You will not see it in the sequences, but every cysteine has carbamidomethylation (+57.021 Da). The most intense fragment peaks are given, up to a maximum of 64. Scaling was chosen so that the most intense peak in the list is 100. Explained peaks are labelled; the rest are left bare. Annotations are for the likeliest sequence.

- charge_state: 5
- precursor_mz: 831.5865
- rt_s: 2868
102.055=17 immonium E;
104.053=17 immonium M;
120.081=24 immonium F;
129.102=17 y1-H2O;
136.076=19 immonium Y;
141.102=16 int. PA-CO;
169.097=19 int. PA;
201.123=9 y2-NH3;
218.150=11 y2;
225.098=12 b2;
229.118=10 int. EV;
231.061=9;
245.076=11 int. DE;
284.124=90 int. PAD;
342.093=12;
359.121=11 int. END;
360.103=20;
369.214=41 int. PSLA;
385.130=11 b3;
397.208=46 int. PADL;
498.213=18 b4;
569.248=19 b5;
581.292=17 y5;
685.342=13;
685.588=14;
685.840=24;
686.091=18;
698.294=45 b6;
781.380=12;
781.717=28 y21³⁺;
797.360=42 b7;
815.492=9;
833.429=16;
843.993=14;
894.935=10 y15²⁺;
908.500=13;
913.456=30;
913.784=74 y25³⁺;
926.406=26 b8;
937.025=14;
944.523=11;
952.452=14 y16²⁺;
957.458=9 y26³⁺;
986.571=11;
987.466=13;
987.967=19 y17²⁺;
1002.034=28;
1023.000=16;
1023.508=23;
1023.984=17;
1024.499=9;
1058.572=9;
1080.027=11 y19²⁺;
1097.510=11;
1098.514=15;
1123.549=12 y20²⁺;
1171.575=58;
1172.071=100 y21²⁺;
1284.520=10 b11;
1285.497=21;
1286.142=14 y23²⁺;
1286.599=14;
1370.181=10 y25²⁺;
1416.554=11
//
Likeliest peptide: SHCIAEVENDEMPADLPSLAADFVESKDVCKN[Deamidated]YAEAK
Estimated probability: 0.45
Not ruled out: SHCIAEVENDEMPADLPSLAADFVESKDVCKNYAEAK as its M+1 isotope, 0.30; SHCIAEVEN[Deamidated]DEMPADLPSLAADFVESKDVCKNYAEAK, 0.20
Protein's organism: Homo sapiens

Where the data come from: Sample origin: Homo sapiens. The study characterises proteins secreted by human primary macrophages when the non-canonical caspase-4/5 inflammasome is activated by intracellular LPS. Secretomes of LPS-transfected and untreated macrophages were split into an extracellular vesicle fraction (retained above 100 kDa) and a rest-secretome fraction (flow-through concentrated over 10 kDa), and both were analysed by proteomics. Experimental condition: material: macrophage secretome; strain: primary macrophages; method: LC-MS/MS, Q Exactive. Proteolytic enzyme: trypsin. Fragmentation | HCD.